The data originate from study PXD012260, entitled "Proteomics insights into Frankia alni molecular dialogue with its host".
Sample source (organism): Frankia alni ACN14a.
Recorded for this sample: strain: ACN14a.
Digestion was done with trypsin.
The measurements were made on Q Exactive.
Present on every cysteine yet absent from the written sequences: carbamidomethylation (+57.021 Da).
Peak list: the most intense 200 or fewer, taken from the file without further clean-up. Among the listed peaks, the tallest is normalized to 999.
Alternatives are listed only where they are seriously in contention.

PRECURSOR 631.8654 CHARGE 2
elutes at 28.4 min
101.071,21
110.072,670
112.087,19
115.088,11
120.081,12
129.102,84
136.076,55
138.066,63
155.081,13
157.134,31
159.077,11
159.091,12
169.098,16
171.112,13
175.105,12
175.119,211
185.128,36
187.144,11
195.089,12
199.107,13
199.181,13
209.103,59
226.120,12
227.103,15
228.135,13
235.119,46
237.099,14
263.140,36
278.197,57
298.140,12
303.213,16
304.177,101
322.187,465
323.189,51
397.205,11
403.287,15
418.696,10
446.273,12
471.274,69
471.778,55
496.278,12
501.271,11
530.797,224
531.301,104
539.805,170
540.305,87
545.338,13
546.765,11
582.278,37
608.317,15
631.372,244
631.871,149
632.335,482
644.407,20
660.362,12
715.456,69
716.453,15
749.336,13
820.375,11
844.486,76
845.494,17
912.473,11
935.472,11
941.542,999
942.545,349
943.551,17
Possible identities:
#1 LAHPEAVVTAVR, confident
Chemical formula: C56H95N17O16
Error: +1.6 ppm
Bonds covered: 8 of 11
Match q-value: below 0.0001
Protein match: Bifunctional NAD(P)H-hydrate repair enzyme (nnrD, Q0RRN2)
Protein's organism: Frankia alni
Neutral mass: 1261.716 Da
Residues the ladder does not order: L1-A2, T9-V11
Fragment annotation: 110.072 [imm. H]; 112.087 [imm. R-NH3]; 157.134 [a2]; 171.112 [internal-AV]; 175.119 [y1]; 185.128 [b2]; 199.107 [internal-PE-CO]; 209.103 [internal-AH]; 227.103 [internal-PE]; 235.119 [internal-HP]; 298.140 [internal-PEA]; 304.177 [b3-H2O]; 322.187 [b3]; 323.189 [b3 isotope]; 397.205 [internal-PEAV]; 446.273 [y4]; 471.274 [y9++]; 471.778 [y9++ isotope]; 496.278 [internal-PEAVV]; 530.797 [y10-H2O++]; 531.301 [y10-H2O++ isotope]; 539.805 [y10++]; 540.305 [y10++ isotope]; 545.338 [y5]; 644.407 [y6]; 715.456 [y7]; 716.453 [y7 isotope]; 844.486 [y8]; 845.494 [y8 isotope]; 941.542 [y9]; 942.545 [y9 isotope]; 943.551 [y9 2nd isotope]